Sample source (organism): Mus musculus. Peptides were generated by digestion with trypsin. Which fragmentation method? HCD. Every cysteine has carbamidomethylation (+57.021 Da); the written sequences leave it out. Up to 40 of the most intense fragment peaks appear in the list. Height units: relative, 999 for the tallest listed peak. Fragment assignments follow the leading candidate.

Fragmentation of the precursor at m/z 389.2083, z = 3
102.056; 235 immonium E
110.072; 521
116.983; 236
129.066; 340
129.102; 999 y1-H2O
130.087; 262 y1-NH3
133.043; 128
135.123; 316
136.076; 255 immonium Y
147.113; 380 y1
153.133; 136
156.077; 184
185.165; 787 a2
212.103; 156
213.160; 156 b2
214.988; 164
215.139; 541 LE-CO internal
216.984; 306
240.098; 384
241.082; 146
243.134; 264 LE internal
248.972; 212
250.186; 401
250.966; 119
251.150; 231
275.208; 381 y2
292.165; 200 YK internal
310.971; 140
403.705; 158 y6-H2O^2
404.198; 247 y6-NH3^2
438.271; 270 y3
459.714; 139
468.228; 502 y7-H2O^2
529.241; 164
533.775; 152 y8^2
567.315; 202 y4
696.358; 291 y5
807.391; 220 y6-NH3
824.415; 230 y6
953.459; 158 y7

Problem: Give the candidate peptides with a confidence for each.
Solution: VLEQEEYKK (firm, 99%)

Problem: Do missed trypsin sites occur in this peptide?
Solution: Yes; the enzyme missed 1, after K8.

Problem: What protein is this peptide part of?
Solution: Myosin-2 (Myh2, G3UW82), residues 498 to 506 (shared; other genes: 7).

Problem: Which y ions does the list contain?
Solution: y1, y2, y3, y4, y5, y6, y7 and y8.